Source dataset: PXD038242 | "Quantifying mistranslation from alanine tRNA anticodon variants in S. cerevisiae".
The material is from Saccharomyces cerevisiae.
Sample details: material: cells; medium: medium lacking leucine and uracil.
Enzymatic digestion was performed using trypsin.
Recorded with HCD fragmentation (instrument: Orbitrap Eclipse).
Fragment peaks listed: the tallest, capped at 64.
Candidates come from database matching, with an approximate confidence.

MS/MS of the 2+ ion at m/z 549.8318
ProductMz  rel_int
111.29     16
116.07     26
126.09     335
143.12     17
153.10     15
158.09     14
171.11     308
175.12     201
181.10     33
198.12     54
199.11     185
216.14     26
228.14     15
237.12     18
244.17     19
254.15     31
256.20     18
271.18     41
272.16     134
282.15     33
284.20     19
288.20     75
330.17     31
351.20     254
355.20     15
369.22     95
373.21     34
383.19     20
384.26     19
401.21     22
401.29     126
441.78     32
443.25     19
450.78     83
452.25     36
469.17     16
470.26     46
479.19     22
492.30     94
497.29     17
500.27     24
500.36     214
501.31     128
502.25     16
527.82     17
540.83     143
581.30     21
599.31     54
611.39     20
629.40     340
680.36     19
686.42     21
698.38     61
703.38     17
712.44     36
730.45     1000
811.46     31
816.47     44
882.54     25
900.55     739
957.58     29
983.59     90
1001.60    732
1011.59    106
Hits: {"PTK(ac)TEVIIR": 0.99}
Modified residues: acetylation on K3 | Elemental formula: C49H87N13O15 | Precursor error: +4.2 ppm | Source protein: Small ribosomal subunit protein uS3 (RPS3, P05750) | Location: 43-51 | Stretches of unproven order: none
Explained peaks: {"y1": 175.12, "y2": 288.20, "y3": 401.29, "y4": 500.36, "y5": 629.40, "y6": 730.45, "y7": 900.55, "y7^2": 450.78, "y8": 1001.60, "y8^2": 501.31, "b2": 199.11, "b3": 369.22, "b4": 470.26, "b5": 599.31, "b6": 698.38, "b7": 811.46, "y1-NH3": 158.09, "y2-NH3": 271.18, "y3-NH3": 384.26, "y5-H2O": 611.39, "y6-H2O": 712.44, "y7-H2O": 882.54, "y7-H2O^2": 441.78, "y8-H2O": 983.59, "y8-H2O^2": 492.30, "b2-H2O": 181.10, "b3-H2O": 351.20, "b4-H2O": 452.25, "b5-H2O": 581.30, "b6-H2O": 680.36, "a2": 171.11, "parent-H2O^2": 540.83, "internal TK(ac)-CO": 244.17, "internal TK(ac)-H2O": 254.15, "internal TK(ac)": 272.16, "internal TEV": 330.17, "internal TK(ac)T-H2O": 355.20, "internal TK(ac)T": 373.21, "internal K(ac)TE-H2O": 383.19, "internal K(ac)TE": 401.21, "internal TEVI": 443.25, "internal K(ac)TEV": 500.27, "internal TK(ac)TE": 502.25, "immonium K(ac)-NH3": 126.09, "immonium K(ac)": 143.12}